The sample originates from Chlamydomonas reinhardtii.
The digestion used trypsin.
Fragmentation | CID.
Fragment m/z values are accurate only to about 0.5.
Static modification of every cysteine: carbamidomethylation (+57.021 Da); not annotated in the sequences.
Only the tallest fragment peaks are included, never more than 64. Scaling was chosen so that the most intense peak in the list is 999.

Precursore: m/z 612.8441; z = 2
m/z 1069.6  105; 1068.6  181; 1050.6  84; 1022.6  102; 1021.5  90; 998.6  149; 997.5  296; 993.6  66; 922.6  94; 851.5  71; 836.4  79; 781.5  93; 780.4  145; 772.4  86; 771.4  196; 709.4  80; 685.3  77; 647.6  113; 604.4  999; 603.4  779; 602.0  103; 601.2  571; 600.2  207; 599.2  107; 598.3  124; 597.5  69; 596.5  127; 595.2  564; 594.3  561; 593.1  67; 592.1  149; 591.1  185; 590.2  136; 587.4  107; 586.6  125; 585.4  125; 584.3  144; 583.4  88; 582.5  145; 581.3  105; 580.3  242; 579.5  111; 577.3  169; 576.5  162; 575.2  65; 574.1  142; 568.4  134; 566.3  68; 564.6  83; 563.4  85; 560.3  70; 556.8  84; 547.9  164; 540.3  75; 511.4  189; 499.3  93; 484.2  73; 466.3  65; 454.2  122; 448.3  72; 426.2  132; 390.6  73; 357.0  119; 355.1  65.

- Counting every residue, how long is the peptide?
  Residue count: 13.

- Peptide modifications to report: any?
  No, nothing to report.

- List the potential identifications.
  RAPEALAAAAAGR
How sure: almost certain, 99%

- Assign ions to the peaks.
  y9 (771.4) | y11 (997.5) | y12 (1068.6) | b4 (454.2) | b7 (709.4) | b8 (780.4) | b9 (851.5) | b10 (922.6) | b11 (993.6) | b12 (1050.6) | a4 or b9++ (426.2) | y11++ or y6-NH3 (499.3) | precursor-H2O++ (603.4) | y9 isotope (772.4) | b8 isotope (781.5) | y11 isotope (998.6) | y12 isotope (1069.6)

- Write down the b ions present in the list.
  b4, b7, b8, b9, b10, b11 and b12.

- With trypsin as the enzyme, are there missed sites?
  1, located after R1.

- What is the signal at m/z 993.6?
  At m/z 993.6 the ion is b11, which denotes the first 11 residues (RAPEALAAAAA), charge 1+.